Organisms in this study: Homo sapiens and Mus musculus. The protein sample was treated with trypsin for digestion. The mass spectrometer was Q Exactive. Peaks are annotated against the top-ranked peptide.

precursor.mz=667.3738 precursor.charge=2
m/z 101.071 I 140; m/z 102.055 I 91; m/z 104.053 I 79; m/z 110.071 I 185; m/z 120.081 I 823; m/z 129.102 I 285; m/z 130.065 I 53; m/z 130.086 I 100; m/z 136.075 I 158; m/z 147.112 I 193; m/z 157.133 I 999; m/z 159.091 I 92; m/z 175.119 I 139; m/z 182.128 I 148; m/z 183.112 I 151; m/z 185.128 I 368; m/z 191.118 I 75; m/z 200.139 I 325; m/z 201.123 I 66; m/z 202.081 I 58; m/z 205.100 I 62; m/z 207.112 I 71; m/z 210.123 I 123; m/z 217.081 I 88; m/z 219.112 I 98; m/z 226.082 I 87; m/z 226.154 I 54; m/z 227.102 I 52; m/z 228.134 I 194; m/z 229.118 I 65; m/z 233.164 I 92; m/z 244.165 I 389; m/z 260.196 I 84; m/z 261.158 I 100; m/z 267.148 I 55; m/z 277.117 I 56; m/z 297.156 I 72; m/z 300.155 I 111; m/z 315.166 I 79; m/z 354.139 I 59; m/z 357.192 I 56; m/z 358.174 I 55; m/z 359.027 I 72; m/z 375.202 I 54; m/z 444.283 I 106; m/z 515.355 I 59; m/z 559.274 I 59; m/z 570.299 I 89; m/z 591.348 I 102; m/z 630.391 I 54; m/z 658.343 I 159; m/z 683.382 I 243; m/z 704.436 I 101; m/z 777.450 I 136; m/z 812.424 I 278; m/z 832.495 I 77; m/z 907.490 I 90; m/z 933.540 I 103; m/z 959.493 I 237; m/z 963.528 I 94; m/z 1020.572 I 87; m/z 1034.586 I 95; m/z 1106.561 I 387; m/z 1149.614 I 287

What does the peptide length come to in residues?
The peptide is 12 residues long.

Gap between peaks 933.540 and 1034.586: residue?
The gap is 101.046, which matches threonine (T), residue mass 101.048.

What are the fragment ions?
101.071 immonium Q | 120.081 immonium F | 129.102 y1-H2O | 130.086 y1-NH3 | 147.112 y1 | 157.133 a2 | 183.112 SL-H2O internal | 185.128 b2 | 201.123 SL internal | 217.081 DT internal | 226.154 y2-H2O | 229.118 ID internal | 233.164 LF-CO internal | 244.165 y2 | 261.158 LF internal | 300.155 b3 | 444.283 y4 | 591.348 y5 | 704.436 y6 | 832.495 y7 | 933.540 y8 | 1034.586 y9 | 1149.614 y10

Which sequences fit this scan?
AIDTTQLFSLPK (confidence 99%)